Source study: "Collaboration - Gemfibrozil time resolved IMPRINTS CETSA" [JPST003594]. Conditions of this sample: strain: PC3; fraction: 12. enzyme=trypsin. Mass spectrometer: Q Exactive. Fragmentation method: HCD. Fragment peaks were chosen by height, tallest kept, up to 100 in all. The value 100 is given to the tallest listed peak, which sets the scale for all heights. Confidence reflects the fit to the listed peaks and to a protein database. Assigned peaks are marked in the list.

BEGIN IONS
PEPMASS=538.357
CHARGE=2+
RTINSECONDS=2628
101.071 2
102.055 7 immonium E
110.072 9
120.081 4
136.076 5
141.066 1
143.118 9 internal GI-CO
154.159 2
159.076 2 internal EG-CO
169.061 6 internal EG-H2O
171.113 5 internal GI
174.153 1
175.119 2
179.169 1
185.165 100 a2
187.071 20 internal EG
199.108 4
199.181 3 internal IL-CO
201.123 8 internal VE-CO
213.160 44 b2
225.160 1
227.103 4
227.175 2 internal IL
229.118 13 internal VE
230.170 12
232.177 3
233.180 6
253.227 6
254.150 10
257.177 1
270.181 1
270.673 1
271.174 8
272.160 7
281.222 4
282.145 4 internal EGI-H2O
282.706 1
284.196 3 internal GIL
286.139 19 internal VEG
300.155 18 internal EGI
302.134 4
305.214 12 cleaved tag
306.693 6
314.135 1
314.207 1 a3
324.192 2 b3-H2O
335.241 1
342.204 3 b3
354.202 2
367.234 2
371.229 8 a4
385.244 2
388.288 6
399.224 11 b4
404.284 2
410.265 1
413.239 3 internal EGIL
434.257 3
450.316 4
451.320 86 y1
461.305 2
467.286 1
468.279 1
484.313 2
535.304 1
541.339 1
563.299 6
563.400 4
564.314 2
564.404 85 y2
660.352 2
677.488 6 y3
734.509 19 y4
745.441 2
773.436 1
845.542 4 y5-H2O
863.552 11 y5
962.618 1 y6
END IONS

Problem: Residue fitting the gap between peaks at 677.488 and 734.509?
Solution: The difference is 57.021, which corresponds to glycine (G), residue mass 57.021.

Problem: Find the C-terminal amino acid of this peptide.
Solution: Lysine [K].

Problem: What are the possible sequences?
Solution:
- IVEGILK(tmtpro) - almost certain, 99%

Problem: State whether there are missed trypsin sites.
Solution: It has none.

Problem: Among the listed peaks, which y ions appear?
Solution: y1, y2, y3, y4, y5 and y6.

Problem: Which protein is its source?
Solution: Elongin-B (ELOB, Q15370), residues 30 to 36.